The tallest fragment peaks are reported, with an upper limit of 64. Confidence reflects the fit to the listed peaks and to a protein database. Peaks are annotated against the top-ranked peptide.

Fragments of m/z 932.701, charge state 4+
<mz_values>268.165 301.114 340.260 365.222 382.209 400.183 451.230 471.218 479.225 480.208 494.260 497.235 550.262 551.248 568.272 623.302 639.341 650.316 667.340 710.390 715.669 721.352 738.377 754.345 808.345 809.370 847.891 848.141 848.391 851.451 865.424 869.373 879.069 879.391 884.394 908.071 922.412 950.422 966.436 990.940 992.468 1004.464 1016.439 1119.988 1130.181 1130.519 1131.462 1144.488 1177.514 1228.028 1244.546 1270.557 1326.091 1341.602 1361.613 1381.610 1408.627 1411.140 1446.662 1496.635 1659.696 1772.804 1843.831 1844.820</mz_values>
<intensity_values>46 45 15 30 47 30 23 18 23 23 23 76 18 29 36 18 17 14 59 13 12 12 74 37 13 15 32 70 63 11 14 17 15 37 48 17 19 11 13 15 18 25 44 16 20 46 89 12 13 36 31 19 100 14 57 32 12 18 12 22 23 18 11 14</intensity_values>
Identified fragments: int(IPG) = 268.165 | int(NDA) = 301.114 | b3 = 340.260 | y3 = 365.222 | int(PGIN) = 382.209 | int(GIND) = 400.183 | int(EHAL) = 451.230 | y4 = 494.260 | int(PGIND) = 497.235 | int(PGINDA) = 568.272 | y5 = 623.302 | y6 = 754.345 | y30 4+ = 847.891 | y30 4+ 13C = 848.141 | y30 4+ 13C2 = 848.391 | y7 = 869.373 | y22 3+ = 884.394 | y23 3+ = 908.071 | y15 2+ = 922.412 | y16 2+ = 990.940 | y8 = 1016.439 | y18 2+ = 1119.988 | y30 3+ = 1130.181 | y30 3+ 13C = 1130.519 | y9 = 1131.462 | y19 2+ = 1177.514 | y20 2+ = 1228.028 | y10 = 1244.546 | y22 2+ = 1326.091 | y23 2+ = 1361.613 | y11 = 1381.610 | y24 2+ = 1411.140 | y25 2+ = 1446.662 | y12 = 1496.635 | y13 = 1659.696 | y14 = 1772.804 | y15 = 1843.831 | y15 13C = 1844.820
ID: ILIPGINDAVAPVTDEEHALYDHIDFDMEEFAK (0.99)
Share of listed intensity explained: 71% | Cleavages seen: 22 of 32 | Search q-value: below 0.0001 | Taxon: Mus musculus | Stretches of unproven order: P4-D8, P12-V13, F31-K33

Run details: The sample originates from Mus musculus. Protease used: trypsin. MS instrument: Orbitrap Exploris 480 | fragmentation: HCD.